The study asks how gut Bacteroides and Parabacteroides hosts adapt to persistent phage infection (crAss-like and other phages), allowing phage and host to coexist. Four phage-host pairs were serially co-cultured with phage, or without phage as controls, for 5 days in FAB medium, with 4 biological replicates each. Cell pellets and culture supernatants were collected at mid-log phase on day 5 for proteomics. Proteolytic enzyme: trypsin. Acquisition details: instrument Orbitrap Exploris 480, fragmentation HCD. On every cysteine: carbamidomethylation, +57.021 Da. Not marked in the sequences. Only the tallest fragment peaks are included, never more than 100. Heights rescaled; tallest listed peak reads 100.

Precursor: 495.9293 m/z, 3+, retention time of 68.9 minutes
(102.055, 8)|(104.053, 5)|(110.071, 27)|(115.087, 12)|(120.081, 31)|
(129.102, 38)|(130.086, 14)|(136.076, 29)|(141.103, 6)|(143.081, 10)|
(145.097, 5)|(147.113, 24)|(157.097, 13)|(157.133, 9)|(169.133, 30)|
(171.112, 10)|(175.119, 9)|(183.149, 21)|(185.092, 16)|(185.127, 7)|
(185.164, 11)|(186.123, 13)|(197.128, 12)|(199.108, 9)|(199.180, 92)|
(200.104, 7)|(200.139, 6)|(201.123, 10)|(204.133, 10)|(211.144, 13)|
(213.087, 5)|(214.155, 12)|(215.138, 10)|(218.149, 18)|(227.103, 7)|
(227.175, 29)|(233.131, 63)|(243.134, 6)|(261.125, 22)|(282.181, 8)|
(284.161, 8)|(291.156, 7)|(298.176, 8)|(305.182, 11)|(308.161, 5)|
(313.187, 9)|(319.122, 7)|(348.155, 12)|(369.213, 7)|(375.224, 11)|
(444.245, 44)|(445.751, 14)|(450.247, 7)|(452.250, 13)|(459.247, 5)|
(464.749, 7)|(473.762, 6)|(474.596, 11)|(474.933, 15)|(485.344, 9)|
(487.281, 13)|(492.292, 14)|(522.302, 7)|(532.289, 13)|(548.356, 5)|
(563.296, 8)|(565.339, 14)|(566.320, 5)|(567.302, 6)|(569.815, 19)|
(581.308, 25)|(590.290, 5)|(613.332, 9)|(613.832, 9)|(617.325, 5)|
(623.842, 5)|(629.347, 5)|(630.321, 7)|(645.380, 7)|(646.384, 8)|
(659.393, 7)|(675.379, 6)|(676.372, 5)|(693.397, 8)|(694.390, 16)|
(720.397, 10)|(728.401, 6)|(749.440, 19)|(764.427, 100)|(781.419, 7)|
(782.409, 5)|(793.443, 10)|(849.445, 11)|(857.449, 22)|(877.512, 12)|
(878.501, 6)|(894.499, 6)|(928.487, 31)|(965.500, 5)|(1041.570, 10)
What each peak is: Imm-E at 102.055, Imm-M at 104.053, Imm-H at 110.071, y1-18 at 129.102, y1-17 at 130.086, Imm-Y at 136.076, y1 at 147.113, b2-64 at 197.128, y2-18 at 200.139, y2-17 at 201.123, y2 at 218.149, a2 at 233.131, b2 at 261.125, int. PLA at 282.181, b3-64 at 284.161, y5^2+ at 291.156, int. ISP at 298.176, b3 at 348.155, int. SPLA at 369.213, y4 at 444.245, y8^2+ at 464.749, precursor-64^3+ at 474.596, precursor-64^3+ isotope at 474.933, y5-18 at 563.296, y10^2+ at 569.815, y5 at 581.308, y11^2+ at 613.332, y11^2+ isotope at 613.832, y6-18 at 676.372, y6 at 694.390, b7-64 at 728.401, y7 at 857.449, y8 at 928.487, y9 at 1041.570
Proposed sequence: M[Oxidation]ISPLAYIHPEAK, probability 0.99
Precursor mass error: -2.5 ppm; Explained intensity: 40%; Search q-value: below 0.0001; Measured neutral mass: 1484.766 Da; Stretches of unproven order: M1-I2, P10-E11
Probable co-eluting peptide: LIAQIFTGK, 2+, precursor 495.80. Ions: y2 at 204.133, b2 at 227.175, y3 at 305.182, y4 at 452.250, y7 at 764.427, y8 at 877.512